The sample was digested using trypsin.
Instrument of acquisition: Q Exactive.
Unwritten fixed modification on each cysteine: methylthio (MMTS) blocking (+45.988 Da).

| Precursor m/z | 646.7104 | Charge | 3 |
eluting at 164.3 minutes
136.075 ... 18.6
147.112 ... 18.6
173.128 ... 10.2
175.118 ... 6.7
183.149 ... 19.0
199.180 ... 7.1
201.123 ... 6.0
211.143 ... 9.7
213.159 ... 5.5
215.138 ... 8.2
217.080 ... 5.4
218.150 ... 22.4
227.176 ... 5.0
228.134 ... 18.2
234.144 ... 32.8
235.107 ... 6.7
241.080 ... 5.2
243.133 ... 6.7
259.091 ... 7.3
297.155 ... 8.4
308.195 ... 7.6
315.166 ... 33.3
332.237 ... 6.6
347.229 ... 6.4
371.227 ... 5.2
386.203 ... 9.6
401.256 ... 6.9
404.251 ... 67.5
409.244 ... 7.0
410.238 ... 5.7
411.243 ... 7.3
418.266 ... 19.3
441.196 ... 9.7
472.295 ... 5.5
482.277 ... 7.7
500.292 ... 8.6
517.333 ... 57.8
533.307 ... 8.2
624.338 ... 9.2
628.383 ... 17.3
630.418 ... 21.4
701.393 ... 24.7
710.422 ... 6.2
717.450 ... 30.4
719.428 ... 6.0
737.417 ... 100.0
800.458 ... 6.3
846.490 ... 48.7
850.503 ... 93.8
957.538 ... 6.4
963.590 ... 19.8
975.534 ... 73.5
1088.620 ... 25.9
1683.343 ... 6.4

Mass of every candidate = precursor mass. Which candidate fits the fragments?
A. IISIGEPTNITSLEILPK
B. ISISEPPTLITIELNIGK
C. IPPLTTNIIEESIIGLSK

Answer: C
Matched b and y ions stand at 3 for A, 2 for B and 15 for C.

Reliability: 99%
Assigned peaks: 147.112: y(1), 173.128: internal SI-CO, 183.149: a(2), 199.180: internal II-CO, 201.123: internal SI, 211.143: b(2), 215.138: internal LT, 217.080: internal ES, 227.176: internal II, 228.134: internal NI, 234.144: y(2), 241.080: internal EE-H2O, 243.133: internal IE, 259.091: internal EE, 308.195: b(3), 347.229: y(3), 371.227: internal SIIG, 404.251: y(4), 409.244: internal PPLT, 517.333: y(5), 624.338: internal PPLTTN, 630.418: y(6), 717.450: y(7), 737.417: b(7), 846.490: y(8), 850.503: b(8), 963.590: b(9), 975.534: y(9), 1088.620: y(10)